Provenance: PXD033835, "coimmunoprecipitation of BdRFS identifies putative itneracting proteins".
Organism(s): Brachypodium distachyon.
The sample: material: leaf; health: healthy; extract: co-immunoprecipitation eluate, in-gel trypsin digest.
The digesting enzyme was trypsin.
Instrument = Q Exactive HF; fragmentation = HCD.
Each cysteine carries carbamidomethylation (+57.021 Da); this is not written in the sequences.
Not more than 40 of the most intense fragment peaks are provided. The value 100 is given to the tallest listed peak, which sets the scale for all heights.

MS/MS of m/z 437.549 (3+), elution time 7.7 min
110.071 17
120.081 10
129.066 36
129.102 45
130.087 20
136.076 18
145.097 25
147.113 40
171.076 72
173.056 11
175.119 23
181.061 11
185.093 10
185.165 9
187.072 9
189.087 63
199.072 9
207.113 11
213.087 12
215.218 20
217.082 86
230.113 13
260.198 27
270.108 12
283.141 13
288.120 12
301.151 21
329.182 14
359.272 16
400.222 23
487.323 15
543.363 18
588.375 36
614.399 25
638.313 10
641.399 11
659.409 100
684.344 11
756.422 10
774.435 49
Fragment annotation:
y1 +R: 175.119
y6: 684.344
imm H: 110.071
Interpretation: LPDATQ[+0.9840]GSDHLR
How sure: 25%
Measured neutral mass: 1309.625 Da